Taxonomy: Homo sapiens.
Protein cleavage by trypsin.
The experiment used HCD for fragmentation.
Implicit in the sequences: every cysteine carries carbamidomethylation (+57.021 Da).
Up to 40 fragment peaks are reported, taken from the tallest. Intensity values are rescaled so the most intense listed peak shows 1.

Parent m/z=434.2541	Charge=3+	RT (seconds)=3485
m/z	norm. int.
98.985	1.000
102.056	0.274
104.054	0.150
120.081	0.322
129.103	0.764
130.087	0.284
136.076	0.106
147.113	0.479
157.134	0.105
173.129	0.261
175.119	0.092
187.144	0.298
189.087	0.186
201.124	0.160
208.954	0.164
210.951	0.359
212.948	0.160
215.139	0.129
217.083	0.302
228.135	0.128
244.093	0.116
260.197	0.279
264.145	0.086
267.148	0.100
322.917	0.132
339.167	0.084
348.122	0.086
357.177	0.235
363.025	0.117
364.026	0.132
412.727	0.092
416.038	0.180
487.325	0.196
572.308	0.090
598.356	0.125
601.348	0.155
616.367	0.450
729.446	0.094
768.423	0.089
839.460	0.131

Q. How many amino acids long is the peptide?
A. It has 11 residues.

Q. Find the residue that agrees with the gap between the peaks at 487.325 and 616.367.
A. Observed 129.042, residue mass 129.043, matched to glutamate (E).

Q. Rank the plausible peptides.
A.
1. VKEQSLENLIK, probability 99%

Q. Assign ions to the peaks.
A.
* 129.103 = y1-H2O
* 147.113 = y1
* 616.367 = y5
* 187.144 = y3^2+
* 130.087 = y1-NH3
* 260.197 = y2
* 102.056 = imm E
* 357.177 = int(LEN)
* 487.325 = y4
* 601.348 = y10^2+
* 598.356 = y5-H2O
* 729.446 = y6
* 572.308 = b5
* 339.167 = int(LEN-H2O)

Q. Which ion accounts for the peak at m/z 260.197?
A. At m/z 260.197: y2, corresponding to the last 2 residues (IK), charge 1+.